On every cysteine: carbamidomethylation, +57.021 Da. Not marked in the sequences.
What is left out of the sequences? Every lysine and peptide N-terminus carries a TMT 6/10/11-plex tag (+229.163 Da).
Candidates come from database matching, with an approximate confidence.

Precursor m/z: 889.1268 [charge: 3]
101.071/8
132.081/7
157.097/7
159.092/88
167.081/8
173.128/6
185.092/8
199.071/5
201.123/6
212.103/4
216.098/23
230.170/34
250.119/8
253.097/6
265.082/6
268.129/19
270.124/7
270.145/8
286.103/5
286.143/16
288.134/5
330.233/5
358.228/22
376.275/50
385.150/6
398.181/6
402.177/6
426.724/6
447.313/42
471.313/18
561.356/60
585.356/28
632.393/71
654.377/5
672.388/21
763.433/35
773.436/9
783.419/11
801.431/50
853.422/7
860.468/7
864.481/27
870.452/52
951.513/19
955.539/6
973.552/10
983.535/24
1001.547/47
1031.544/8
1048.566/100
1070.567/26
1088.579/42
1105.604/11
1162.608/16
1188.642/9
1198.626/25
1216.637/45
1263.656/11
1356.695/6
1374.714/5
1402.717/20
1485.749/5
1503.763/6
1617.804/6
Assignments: {"y8": 1048.566, "immonium W": 159.092, "y4": 632.393, "y3": 561.356, "b6-H2O": 870.452, "b5": 801.431, "y1": 376.275, "b7": 1001.547, "b9": 1216.637, "y2": 447.313, "b8": 1088.579, "y5": 763.433, "intact tag": 230.170, "b3": 585.356, "y6": 864.481, "b8-H2O": 1070.567, "b9-H2O": 1198.626, "b7-H2O": 983.535, "internal-SQ": 216.098, "b1": 358.228, "b4": 672.388, "b10": 1402.717, "y7": 951.513, "b2": 471.313, "y9": 1162.608, "y10": 1263.656, "b5-H2O": 783.419, "a7": 973.552, "a9": 1188.642, "a5": 773.436, "internal-PS-H2O": 167.081, "internal-PS": 185.092, "y8-NH3": 1031.544, "immonium Q": 101.071, "internal-WT-H2O": 270.124, "internal-PS-CO": 157.097, "internal-SQW": 402.177, "b12": 1617.804, "b11": 1503.763, "internal-SL": 201.123, "internal-SL-CO": 173.128, "b11-H2O": 1485.749, "a10": 1374.714, "a1": 330.233, "b4-H2O": 654.377, "internal-WT": 288.134, "internal-NP": 212.103}
Sequence: QLNSESLSQWTNPSTMANAK, 0.99
Elemental formula: C108[13C]8H187N29[15N]2O38S; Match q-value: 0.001; Organism: Homo sapiens; Precursor neutral mass: 2664.359 Da; Stretches of unproven order: S6-L7

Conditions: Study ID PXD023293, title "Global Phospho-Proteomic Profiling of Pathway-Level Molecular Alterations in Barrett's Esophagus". The sample was taken from Homo sapiens. Conditions of this sample: material: esophageal biopsy; multiplexed: Barrett's esophagus, paired adjacent normal and non-Barrett's control biopsies. The digestion used trypsin. Acquisition instrument: Q Exactive HF-X. The peak lists were processed by MaxQuant, which moves fragments of known charge to their 1+ m/z.